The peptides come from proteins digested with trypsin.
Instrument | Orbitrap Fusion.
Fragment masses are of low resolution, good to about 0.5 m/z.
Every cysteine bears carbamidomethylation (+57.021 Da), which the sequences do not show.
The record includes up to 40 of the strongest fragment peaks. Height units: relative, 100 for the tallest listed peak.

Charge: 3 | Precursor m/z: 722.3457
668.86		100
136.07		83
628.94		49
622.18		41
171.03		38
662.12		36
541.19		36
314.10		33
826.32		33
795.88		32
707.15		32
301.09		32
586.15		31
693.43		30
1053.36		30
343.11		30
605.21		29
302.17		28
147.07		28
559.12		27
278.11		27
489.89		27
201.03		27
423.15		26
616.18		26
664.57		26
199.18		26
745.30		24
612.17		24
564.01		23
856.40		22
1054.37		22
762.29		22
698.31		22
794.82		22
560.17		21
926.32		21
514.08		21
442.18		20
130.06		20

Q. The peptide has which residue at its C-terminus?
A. The residue is lysine (K).

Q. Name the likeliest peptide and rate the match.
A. VVDINYDQTYQQQM[+15.9949]YLK
Match confidence: 99%

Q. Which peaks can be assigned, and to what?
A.
147.07 y1 +K
423.15 y3 +YL
698.31 y5 +QM[+15.9949]
826.32 y6 +Q
559.12 y8(2+) +YQ
926.32 y14(2+)
199.18 b2 +VV
314.10 b3 +D
541.19 b5 +IN
130.06 y1-NH3
171.03 a2
136.07 immonium Y

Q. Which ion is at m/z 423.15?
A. m/z 423.15 is labelled y3, which refers to the last 3 residues (YLK), charge 1+.

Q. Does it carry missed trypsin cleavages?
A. It has none.

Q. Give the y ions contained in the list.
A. y1, y3, y5, y6, y8 and y14.